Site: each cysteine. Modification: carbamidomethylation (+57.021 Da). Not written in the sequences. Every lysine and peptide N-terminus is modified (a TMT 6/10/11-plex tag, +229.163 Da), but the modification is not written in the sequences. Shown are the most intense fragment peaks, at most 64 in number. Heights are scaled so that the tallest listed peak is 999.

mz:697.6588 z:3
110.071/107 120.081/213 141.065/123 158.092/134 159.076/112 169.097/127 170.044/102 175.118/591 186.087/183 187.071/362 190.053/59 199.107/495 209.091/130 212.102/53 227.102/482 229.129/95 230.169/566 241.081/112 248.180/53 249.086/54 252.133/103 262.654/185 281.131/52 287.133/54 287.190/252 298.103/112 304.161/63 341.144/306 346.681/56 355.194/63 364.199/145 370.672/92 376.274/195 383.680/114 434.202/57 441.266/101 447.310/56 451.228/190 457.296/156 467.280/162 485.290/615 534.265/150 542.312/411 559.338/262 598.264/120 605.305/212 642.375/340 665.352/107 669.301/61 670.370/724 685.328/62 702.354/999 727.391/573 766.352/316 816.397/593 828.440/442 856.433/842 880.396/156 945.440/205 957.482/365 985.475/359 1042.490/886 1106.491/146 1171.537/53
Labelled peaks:
| m/z | ion |
|---|---|
| 175.118 | y1 +R |
| 304.161 | y2 +E |
| 451.228 | y3 +F |
| 598.264 | y4 +M[Oxidation] |
| 669.301 | y5 +A |
| 766.352 | y6 +P |
| 383.680 | y6^2 |
| 880.396 | y7 +N |
| 1106.491 | y9 +PE |
| 287.190 | b1 +G |
| 485.290 | b3 +PT |
| 542.312 | b4 +G |
| 670.370 | b5 +Q |
| 727.391 | b6 +G |
| 856.433 | b7 +E |
| 985.475 | b8 +E |
| 158.092 | y1-NH3 |
| 287.133 | y2-NH3 |
| 434.202 | y3-NH3 |
| 534.265 | y4-CH4SO |
| 605.305 | y5-CH4SO |
| 702.354 | y6-CH4SO |
| 816.397 | y7-CH4SO |
| 945.440 | y8-CH4SO |
| 1042.490 | y9-CH4SO |
| 1171.537 | y10-CH4SO |
| 467.280 | b3-H2O |
| 457.296 | a3 |
| 642.375 | a5 |
| 828.440 | a7 |
| 957.482 | a8 |
| 141.065 | int TG-H2O |
| 159.076 | int TG |
| 169.097 | int PA |
| 186.087 | int GQ |
| 187.071 | int GE |
| 199.107 | int PT |
| 209.091 | int EP-H2O |
| 212.102 | int NP |
| 227.102 | int EP |
| 341.144 | int PEN |
| 120.081 | imm(F) |
| 230.169 | intact tag |
Putative peptide: GPTGQGEEPENPAM[Oxidation]FER [confident]
Mods: oxidation on M14
Formula: C85[13C]4H136N23[15N]O32S
Calculated mass: 2089.9578 Da
Matched intensity: 86%
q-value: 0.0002
Observed mass: 2089.955 Da
Order not fixed by the main ion series: P2-T3, P9-E10

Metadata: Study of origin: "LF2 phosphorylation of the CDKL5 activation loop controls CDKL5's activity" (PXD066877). Sampled organism(s): Chlamydomonas reinhardtii. Sample details: method: TMT 6-plex, Q Exactive Plus. Digested with trypsin. Which fragmentation method? HCD.